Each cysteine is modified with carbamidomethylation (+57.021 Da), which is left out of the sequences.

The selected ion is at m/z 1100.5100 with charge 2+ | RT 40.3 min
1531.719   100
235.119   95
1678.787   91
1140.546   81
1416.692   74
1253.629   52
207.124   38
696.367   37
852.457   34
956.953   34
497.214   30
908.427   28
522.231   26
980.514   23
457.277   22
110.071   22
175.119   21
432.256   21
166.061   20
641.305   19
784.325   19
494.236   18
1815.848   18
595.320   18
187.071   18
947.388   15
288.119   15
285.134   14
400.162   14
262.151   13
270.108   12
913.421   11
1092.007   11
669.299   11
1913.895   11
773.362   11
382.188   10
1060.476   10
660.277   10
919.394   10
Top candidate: GETPHFDYICQGVTYGISR
Estimated probability: 99%
Chemical formula: C97H142N26O31S
Theoretical neutral mass: 2199.0055 Da
Precursor error: -0.0 ppm
Intensity explained: 93%
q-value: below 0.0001
Neutral mass: 2199.005 Da
Peak labels: 175.12 = y1 | 262.15 = y2 | 432.26 = y4 | 595.32 = y5 | 696.37 = y6 | 852.46 = y8 | 980.51 = y9 | 1140.55 = y10 | 1253.63 = y11 | 1416.69 = y12 | 1531.72 = y13 | 1678.79 = y14 | 1815.85 = y15 | 908.43 = y15++ | 956.95 = y16++ | 187.07 = b2 | 288.12 = b3 | 522.23 = b5 | 669.30 = b6 | 784.33 = b7 | 947.39 = b8 | 1060.48 = b9 | 270.11 = b3-H2O | 494.24 = a5 | 641.31 = a6 | 919.39 = a8 | 207.12 = internal PH-CO | 235.12 = internal PH | 285.13 = internal HF | 382.19 = internal PHF | 400.16 = internal HFD | 497.21 = internal PHFD | 660.28 = internal PHFDY | 773.36 = internal PHFDYI | 110.07 = Imm-H

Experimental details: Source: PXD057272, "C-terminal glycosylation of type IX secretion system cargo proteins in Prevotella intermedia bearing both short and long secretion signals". The specimen is from Prevotella intermedia ATCC 25611 = DSM 20706. Sample conditions: strain: ATCC 25611; medium: brain-heart infusion and tryptic soy broth with hemin, vitamin K and cysteine; time: 24 h growth. Enzymatic digestion was performed using trypsin. Note that the instrument was Orbitrap Fusion Lumos.